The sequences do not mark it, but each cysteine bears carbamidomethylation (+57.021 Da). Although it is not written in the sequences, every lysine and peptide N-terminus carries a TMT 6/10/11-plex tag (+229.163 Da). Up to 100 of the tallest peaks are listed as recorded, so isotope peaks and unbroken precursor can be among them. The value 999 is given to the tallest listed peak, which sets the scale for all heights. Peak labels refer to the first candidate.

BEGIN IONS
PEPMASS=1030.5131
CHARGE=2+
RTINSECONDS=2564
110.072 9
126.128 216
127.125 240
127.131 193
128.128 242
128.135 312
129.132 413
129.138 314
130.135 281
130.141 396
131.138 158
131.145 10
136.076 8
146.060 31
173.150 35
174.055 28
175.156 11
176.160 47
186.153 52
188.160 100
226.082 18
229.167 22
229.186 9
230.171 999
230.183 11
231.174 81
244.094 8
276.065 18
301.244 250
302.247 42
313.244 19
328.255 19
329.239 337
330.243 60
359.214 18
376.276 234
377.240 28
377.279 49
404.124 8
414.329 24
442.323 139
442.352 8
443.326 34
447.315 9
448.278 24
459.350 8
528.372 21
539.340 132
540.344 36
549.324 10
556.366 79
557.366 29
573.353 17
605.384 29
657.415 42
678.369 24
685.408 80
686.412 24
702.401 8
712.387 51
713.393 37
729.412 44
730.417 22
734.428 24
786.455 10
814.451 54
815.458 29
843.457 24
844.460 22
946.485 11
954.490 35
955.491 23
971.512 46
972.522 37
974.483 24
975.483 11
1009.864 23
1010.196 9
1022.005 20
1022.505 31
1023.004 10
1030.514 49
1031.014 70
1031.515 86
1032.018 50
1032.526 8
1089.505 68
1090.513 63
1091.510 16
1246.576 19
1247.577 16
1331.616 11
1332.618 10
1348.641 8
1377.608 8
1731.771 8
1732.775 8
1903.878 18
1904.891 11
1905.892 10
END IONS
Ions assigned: y1 +K (376.276); y2 +Y (539.340); y3 +W(kyn) (729.412); y4 +N (843.457); y5 +Q (971.512); y7 +CD (1246.576); b1 +V (329.239); b2 +L (442.323); b3 +N (556.366); b4 +E (685.408); b5 +E (814.451); b6 +C (974.483); b7 +D (1089.505); b9 +QN (1331.616); y3-NH3 (712.387); y5-NH3 (954.490); a1 (301.244); a2 (414.329); a3 (528.372); a4 (657.415); a5 (786.455); a6 (946.485); parent-NH3 2+ (1022.005); parent 2+ (1030.514); internal NE-H2O (226.082); internal NE (244.094); internal CD (276.065); internal CDQ (404.124); Y immonium (136.076); tag ion (230.171); tag reporter (126.128); tag reporter (127.125); tag reporter (127.131); tag reporter (128.128); tag reporter (128.135); tag reporter (129.132); tag reporter (129.138); tag reporter (130.135); tag reporter (130.141); tag reporter (131.138); tag reporter (131.145); tag ion iso1 (231.174); a1 iso1 (302.247); b1 iso1 (330.243); y1 iso1 (377.279); b2 iso1 (443.326); y2 iso1 (540.344); b3 iso1 (557.366); b4 iso1 (686.412); y3-NH3 iso1 (713.393); y3 iso1 (730.417); b5 iso1 (815.458); y4 iso1 (844.460); y5-NH3 iso1 (955.491); y5 iso1 (972.522); b6 iso1 (975.483); parent-NH3 2+ iso1 (1022.505); parent-NH3 2+ iso2 (1023.004); parent 2+ iso1 (1031.014); parent 2+ iso2 (1031.515); parent 2+ iso3 (1032.018); b7 iso1 (1090.513); b7 iso2 (1091.510); y7 iso1 (1247.577); b9 iso1 (1332.618)
Peptide candidates:
#1 VLNEECDQNW(kyn)YK	90%
Elemental formula: C84[13C]8H140N20[15N]2O29S | Theoretical neutral mass: 2059.0086 Da | Error: +1.5 ppm | Explained intensity: 90% | Cleavages seen: 11 of 11 | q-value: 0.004 | Source protein: Growth factor receptor-bound protein 2 (Grb2, Q60631) | Protein positions: 27-38 | Organism: Mus musculus | Order taken from the database: none

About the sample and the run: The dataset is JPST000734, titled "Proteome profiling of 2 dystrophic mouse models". The material is from Mus musculus. Experimental condition: strain: C57BL/6 background; material: tibialis anterior muscle; health: mixed: healthy and Duchenne muscular dystrophy models; multiplexed genotypes: wild type, mdx, mdx52 (3 mice each); fraction: IEF fraction 28. Proteolysis was carried out with trypsin. The instrument was Q Exactive, and the fragmentation method was HCD.